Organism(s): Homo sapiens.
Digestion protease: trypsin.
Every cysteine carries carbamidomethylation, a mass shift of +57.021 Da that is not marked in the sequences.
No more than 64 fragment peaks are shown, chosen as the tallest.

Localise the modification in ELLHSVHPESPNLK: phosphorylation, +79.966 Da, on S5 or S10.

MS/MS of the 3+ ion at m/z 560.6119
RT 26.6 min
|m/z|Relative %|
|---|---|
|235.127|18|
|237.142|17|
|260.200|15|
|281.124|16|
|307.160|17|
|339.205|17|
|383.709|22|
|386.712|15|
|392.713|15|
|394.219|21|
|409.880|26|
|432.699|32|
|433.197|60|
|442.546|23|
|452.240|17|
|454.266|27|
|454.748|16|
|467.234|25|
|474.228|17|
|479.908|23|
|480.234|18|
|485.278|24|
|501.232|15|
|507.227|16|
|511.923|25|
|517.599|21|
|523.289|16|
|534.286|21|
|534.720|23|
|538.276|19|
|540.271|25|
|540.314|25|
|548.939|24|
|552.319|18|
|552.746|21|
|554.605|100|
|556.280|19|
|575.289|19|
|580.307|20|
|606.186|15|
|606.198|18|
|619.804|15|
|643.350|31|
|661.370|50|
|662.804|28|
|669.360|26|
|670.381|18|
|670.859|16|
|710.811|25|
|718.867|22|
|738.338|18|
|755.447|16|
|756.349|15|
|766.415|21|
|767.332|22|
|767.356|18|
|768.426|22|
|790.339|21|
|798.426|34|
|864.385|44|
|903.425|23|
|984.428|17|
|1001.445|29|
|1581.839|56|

On the basis of y7++ at 432.699, y7 at 864.385 and y8 at 1001.445, the site that fits is S10, not S5. The modification is located at S10, i.e. ELLHSVHPES(ph)PNLK.

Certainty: 99%
Annotation: 554.605 precursor-H2O+++; 661.370 b6-H2O; 864.385 y7; 798.426 b7-H2O; 432.699 y7++; 1001.445 y8; 662.804 y11++; 454.266 y4-NH3; 669.360 y6-H3PO4; 710.811 b12++; 540.314 y5-H3PO4; 767.332 y6; 383.709 y7-H3PO4++; 766.415 y7-H3PO4; 580.307 b5; 556.280 b10-H3PO4++; 767.356 b13++; 984.428 y8-NH3; 452.240 y8-H3PO4++; 260.200 y2; 501.232 y8++